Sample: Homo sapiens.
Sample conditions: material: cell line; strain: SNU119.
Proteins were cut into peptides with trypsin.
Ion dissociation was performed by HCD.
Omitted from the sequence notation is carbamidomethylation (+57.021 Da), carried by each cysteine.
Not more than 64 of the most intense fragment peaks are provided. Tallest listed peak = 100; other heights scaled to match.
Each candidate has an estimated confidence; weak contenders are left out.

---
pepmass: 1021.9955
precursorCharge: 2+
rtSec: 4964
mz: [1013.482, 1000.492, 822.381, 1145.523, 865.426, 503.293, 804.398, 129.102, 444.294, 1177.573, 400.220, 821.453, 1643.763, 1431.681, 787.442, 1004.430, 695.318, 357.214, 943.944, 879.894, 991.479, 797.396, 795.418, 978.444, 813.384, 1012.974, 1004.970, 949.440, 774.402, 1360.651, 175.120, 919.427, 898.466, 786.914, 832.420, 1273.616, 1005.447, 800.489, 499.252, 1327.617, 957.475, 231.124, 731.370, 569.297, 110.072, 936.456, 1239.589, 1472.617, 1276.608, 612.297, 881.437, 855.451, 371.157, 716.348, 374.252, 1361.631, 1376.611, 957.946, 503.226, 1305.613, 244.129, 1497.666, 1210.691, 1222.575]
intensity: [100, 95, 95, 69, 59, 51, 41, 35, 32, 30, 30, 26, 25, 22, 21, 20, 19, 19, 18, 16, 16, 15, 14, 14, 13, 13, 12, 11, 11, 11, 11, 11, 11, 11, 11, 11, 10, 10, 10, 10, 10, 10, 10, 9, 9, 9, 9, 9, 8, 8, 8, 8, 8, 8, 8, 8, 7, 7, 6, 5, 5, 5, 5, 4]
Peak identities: 374.25 [y3 +RAK], 503.29 [y4 +E], 804.40 [y6 +WD], 919.43 [y7 +D], 1145.52 [y9 +PE], 1273.62 [y10 +K], 1360.65 [y11 +S], 1431.68 [y12 +A], 716.35 [y12++], 1643.76 [y14 +PD], 822.38 [y14++], 879.89 [y15++ +D], 943.94 [y16++ +K], 400.22 [b3 +[+43.0058]-IKD], 612.30 [b5 +PD], 898.47 [b8 +ASK], 1239.59 [b11 +PED], 813.38 [y14-H2O++], 881.44 [b8-NH3], 1222.58 [b11-NH3], 129.10 [a1], 1012.97 [prec-H2O++], 1013.48 [prec-NH3++], 244.13 [internal KD], 371.16 [internal PDAS], 499.25 [internal PDASK]
ID: [+43.0058]-IKDPDASKPEDWDERAK
Chance of being right: 99%
Formula: C87H135N25O32; Protein: Calreticulin (CALR, P27797); Taxon: Homo sapiens; Observed mass: 2041.976 Da; Stretches of unproven order: P4-D5, P9-E10, W12-D13, R15-K17